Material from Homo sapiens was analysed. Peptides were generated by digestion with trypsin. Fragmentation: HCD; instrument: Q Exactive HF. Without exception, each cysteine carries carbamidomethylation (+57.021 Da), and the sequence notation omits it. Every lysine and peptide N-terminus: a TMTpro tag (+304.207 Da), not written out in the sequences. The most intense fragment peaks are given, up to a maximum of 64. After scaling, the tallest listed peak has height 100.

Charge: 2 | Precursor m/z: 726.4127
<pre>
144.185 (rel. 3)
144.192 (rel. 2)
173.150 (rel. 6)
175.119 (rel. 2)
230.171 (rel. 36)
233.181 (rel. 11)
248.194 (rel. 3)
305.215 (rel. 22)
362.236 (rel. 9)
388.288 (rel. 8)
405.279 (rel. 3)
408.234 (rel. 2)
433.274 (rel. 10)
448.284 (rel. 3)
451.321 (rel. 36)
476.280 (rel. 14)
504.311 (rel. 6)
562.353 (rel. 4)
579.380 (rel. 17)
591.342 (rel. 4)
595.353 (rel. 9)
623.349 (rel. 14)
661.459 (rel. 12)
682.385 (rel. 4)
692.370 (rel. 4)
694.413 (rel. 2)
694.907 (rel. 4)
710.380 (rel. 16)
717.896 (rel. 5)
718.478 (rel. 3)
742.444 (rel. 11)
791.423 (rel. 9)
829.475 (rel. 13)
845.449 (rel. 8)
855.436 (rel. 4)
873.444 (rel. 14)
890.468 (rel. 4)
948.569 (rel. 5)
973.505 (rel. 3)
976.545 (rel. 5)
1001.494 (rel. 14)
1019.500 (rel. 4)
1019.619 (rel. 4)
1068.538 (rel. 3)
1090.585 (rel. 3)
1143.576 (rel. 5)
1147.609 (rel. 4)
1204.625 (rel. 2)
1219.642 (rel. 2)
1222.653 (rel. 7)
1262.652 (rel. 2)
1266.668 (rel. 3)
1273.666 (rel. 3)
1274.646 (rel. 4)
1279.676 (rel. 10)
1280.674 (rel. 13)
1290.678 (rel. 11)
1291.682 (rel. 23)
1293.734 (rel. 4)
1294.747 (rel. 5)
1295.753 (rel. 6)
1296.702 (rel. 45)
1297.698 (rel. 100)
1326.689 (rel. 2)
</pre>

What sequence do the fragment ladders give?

The precursor is at m/z 726.4127, its charge is 2+, and its neutral mass is 1450.811 Da.

y ions in order from the C-terminus, measured from water plus a proton (19.018):
y1 451.321: +432.303 = K(+304.21)
y2 579.380: +128.059 = Q
y3 742.444: +163.064 = Y
y4 829.475: +87.031 = S
y5 976.545: +147.070 = F
y6 1090.585: +114.040 = N
Step from the last y ion to MH+: 361.23 = G with the terminal +304.21

b series, N-terminal residue first, counted from a proton (1.007):
b1 362.236: +361.229 = G with the terminal +304.21
b2 476.280: +114.044 = N
b3 623.349: +147.069 = F
b4 710.380: +87.031 = S
b5 873.444: +163.064 = Y
b6 1001.494: +128.050 = Q
Between the last b ion and the whole peptide (MH+ - H2O): 432.31 = K(+304.21)

Record: peptide GNFSYQK, matched; mass 1450.807 Da, calculated.

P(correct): 99%
Annotation: y1 451.321 | tag ion 305.215 | y2 579.380 | b4 710.380 | b5 873.444 | b6 1001.494 | b2 476.280 | b3 623.349 | y4 829.475 | y3 742.444 | a3 595.353 | b1 362.236 | a5 845.449 | y5 976.545 | precursor-NH3(2+) 717.896 | y2-NH3 562.353 | b5-H2O 855.436 | a4 682.385 | b4-H2O 692.370 | y6 1090.585 | a2 448.284 | a6 973.505